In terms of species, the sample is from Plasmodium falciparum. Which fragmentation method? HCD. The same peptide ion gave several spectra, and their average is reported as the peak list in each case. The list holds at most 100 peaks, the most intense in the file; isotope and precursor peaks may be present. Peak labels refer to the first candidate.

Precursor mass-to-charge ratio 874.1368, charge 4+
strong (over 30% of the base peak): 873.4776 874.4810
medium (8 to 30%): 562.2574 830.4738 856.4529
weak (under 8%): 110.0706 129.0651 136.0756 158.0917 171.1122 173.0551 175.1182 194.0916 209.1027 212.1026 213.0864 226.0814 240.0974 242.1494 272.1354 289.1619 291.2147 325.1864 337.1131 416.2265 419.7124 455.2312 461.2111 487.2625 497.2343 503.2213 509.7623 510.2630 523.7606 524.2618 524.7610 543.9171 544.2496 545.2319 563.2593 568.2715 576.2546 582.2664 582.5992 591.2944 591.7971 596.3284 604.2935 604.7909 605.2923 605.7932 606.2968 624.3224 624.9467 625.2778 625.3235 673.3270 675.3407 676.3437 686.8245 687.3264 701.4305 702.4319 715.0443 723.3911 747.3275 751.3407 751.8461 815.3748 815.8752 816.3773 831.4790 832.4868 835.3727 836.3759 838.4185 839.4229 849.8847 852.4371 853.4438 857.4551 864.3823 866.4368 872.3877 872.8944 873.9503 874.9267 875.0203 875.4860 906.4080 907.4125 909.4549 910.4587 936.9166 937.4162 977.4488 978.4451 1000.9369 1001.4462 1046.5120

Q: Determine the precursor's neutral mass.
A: The calculation (m/z − 1.00728) × 4 returns 3492.518 Da.

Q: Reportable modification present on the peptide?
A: Yes, report an iTRAQ 4-plex tag on the N-terminus, carbamidomethylation on C21 and carbamidomethylation on C24.

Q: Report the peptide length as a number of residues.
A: Peptide length = 30 residues.

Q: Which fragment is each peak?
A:
* 110.0706 = immonium H
* 136.0756 = immonium Y
* 158.0917 = y1-NH3
* 173.0551 = internal GD
* 175.1182 = y1
* 209.1027 = internal AH
* 272.1354 = y2-NH3
* 289.1619 = y2
* 416.2265 = b3
* 419.7124 = b7 2+
* 455.2312 = b8 2+
* 461.2111 = y4
* 487.2625 = b4
* 523.7606 = b9 2+
* 524.2618 = b9 2+ 13C
* 524.7610 = b9 2+ 13C2
* 543.9171 = b13 3+
* 544.2496 = b13 3+ 13C
* 545.2319 = y5-NH3
* 562.2574 = y5
* 563.2593 = y5 13C
* 596.3284 = a5
* 605.2923 = b10 2+
* 605.7932 = b10 2+ 13C
* 606.2968 = b10 2+ 13C2
* 624.3224 = b5
* 624.9467 = b15 3+
* 625.2778 = b15 3+ 13C
* 625.3235 = b5 13C
* 675.3407 = y6
* 676.3437 = y6 13C
* 686.8245 = b11 2+
* 687.3264 = b11 2+ 13C
* 723.3911 = b6
* 747.3275 = y14 2+
* 751.3407 = b12 2+
* 751.8461 = b12 2+ 13C
* 815.3748 = b13 2+
* 815.8752 = b13 2+ 13C
* 816.3773 = b13 2+ 13C2
* 835.3727 = y7
* 836.3759 = y7 13C
* 838.4185 = b7
* 839.4229 = b7 13C
* 872.3877 = b14 2+
* 872.8944 = b14 2+ 13C
* 906.4080 = y8
* 907.4125 = y8 13C
* 909.4549 = b8
* 910.4587 = b8 13C
* 936.9166 = b15 2+
* 937.4162 = b15 2+ 13C
* 977.4488 = y9
* 978.4451 = y9 13C
* 1000.9369 = b16 2+
* 1001.4462 = b16 2+ 13C
* 1046.5120 = b9

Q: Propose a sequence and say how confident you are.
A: (itraq4)-AAEAHVDAHYYEQNEQPTGTC(cam)AAC(cam)ITGDNR, probability 0.99

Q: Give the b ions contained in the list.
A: b3, b4, b5, b6, b7, b8, b9, b10, b11, b12, b13, b14, b15 and b16.

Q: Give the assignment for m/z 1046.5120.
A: Identity of m/z 1046.5120: b9 - the first 9 residues (AAEAHVDAH), charge 1+.

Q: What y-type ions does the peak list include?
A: y1, y2, y4, y5, y6, y7, y8, y9 and y14.